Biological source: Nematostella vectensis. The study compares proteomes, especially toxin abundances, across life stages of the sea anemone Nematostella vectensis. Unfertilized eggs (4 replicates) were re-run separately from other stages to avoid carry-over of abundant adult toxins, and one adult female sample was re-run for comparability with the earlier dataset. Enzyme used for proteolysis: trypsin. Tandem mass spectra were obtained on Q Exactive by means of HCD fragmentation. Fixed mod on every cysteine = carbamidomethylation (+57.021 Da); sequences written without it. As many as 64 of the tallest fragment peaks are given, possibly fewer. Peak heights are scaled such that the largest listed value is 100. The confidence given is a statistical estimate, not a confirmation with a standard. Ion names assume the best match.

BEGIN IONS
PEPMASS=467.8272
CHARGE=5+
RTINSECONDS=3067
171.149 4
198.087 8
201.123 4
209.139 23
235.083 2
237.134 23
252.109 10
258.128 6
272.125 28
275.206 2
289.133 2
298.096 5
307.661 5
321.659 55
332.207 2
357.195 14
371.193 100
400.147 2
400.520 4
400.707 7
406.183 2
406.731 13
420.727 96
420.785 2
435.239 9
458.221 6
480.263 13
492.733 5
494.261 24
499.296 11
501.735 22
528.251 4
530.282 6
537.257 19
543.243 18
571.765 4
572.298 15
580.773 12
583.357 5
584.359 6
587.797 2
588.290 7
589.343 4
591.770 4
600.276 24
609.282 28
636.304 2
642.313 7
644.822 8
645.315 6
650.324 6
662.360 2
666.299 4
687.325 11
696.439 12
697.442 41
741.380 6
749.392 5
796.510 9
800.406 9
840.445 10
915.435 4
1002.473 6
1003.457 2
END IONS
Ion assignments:
y2+ +KK	275.206
y3+ +C	435.239
y4+ +H	572.298
y5+ +D	687.325
y6+ +I	800.406
y6++	400.707
y7+ +D	915.435
y7++	458.221
y8+ +S	1002.473
y8++	501.735
y9++ +A	537.257
y10++ +S	580.773
y11++ +G	609.282
b2+ +HN	252.109
b4+ +PG	406.183
b5+ +H	543.243
b5++	272.125
b6+ +V	642.313
b6++	321.659
b7+ +V	741.380
b7++	371.193
b8+ +V	840.445
b8++	420.727
b9++ +F	494.261
b11++ +MG	588.290
y8-H2O++	492.733
y9-H2O++	528.251
y10-H2O++	571.765
y11-H2O++	600.276
b2-NH3+	235.083
int(HV-CO)	209.139
int(HV)	237.134
int(CK)	289.133
int(HC)	298.096
int(PGHVVV)	589.343
Top hit: HNPGHVVVFMGSASDIDHCKK
Conf.: 99%
Formula: C100H155N31O30S2
Monoisotopic mass: 2334.0998 Da
Mass error: -0.1 ppm
Explained intensity: 74%
Backbone bonds with an ion: 17 of 20
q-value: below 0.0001
Source protein: PurE domain-containing protein (NEMVEDRAFT_v1g142804, A7T273)
Protein positions: 260-280
Measured neutral mass: 2334.100 Da
Residues whose order the peaks leave open: H1-N2, P3-G4